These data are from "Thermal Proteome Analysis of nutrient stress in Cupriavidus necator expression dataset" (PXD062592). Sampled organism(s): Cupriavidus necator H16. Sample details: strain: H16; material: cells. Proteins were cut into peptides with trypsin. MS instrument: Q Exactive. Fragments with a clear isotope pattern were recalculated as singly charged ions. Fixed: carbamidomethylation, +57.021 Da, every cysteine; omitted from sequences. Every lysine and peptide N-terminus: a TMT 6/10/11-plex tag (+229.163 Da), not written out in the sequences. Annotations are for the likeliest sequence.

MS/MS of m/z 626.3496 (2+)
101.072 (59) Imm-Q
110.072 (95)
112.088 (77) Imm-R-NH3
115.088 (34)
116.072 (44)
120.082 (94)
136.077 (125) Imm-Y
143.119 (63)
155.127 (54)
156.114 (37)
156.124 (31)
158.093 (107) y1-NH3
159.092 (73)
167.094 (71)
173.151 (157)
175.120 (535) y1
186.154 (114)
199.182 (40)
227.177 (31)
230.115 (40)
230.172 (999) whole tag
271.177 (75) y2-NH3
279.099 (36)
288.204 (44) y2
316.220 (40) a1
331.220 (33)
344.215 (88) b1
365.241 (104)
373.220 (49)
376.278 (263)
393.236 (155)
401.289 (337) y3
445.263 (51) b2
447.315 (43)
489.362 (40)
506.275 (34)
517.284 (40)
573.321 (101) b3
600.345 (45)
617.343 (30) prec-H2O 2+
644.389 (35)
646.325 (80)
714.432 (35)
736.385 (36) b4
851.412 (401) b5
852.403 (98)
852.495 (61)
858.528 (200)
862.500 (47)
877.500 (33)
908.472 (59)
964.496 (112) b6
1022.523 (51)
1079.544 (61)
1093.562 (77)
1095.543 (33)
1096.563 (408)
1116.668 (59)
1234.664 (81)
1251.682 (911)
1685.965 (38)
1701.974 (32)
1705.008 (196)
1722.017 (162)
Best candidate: NTQYDIIR (very high)
PTMs: only the fixed ones; Chemical formula: C52[13C]4H91N14[15N]O17; Monoisotopic mass: 1250.6822 Da; Backbone bonds with an ion: 7 of 7; Protein match: YbaK/EbsC family protein (H16_B0098, Q0K520); Protein positions: 15-22; Taxon: Cupriavidus necator; Neutral mass: 1250.685 Da; Stretches of unproven order: none